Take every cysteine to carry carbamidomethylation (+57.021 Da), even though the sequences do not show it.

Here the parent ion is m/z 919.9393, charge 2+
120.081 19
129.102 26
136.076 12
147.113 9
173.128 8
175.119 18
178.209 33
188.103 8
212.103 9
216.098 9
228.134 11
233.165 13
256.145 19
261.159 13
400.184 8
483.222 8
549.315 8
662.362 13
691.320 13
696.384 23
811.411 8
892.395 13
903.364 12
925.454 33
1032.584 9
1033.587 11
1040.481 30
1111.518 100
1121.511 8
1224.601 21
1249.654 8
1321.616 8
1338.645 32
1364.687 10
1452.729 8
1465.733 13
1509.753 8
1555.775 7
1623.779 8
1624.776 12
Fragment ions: 175.12 [y1 +R], 549.32 [y4 +NFL], 696.38 [y5 +F], 811.41 [y6 +D], 925.45 [y7 +N], 1040.48 [y8 +D], 1111.52 [y9 +A], 1224.60 [y10 +I], 1338.65 [y11 +N], 1623.78 [y14 +N(deam)GL], 216.10 [b2 +NT], 1321.62 [y11-NH3], 483.22 [b5-H2O], 188.10 [a2], 228.13 [int(LN)], 233.17 [int(FL-CO)], 261.16 [int(FL)], 400.18 [int(N(deam)GLN)], 120.08 [immonium F], 1624.78 [y14 isotope]
Likeliest peptide: NTN(deam)GLNIADNDFNFLR
Confidence: good, 95%
Not ruled out: none close
PTMs: deamidation on N3 | Share of listed intensity explained: 61% | Neutral mass: 1837.864 Da

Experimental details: Organism(s): Borreliella burgdorferi. The sample: run type: fraction series; strain: B31-5A4; extract: total proteome, high pH reversed-phase fractionation; fraction: fraction 4.